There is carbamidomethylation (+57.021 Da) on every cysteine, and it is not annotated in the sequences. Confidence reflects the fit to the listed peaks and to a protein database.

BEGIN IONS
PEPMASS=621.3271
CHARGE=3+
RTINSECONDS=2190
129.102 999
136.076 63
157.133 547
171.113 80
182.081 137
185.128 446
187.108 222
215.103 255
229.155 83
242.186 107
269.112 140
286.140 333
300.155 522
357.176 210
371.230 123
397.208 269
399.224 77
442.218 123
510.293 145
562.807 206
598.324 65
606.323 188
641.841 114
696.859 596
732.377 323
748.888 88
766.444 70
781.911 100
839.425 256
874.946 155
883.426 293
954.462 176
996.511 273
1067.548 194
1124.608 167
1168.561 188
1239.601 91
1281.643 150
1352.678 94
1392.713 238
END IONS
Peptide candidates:
1) IADVAPSAIRENDIKSY: 0.99
Calculated monoisotopic mass: 1860.9581 Da
Precursor mass error: +0.7 ppm
Cleavages seen: 9 of 16
From protein: Flap endonuclease 1 (FEN1, P39748)
Protein positions: 10-26
Species: Homo sapiens
Precursor neutral mass: 1860.959 Da
Order not shown by the fragments: P6-D13
Interpreted peaks: y1 182.081, y2 269.112, y3 397.208, y4 510.293, y12 1392.713, y12²⁺ 696.859, y13²⁺ 732.377, y14²⁺ 781.911, y15²⁺ 839.425, y16²⁺ 874.946, b2 185.128, b3 300.155, b4 399.224, b13 1352.678, a2 157.133, a4 371.230, internal VA 171.113, internal DV-CO 187.108, internal DV 215.103, internal IK 242.186, internal ADV 286.140, internal ADVA 357.176, Imm-Y 136.076

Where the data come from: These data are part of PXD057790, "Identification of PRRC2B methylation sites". The sample originates from Homo sapiens. Proteins were digested with chymotrypsin. Run on Q Exactive, fragmented with HCD.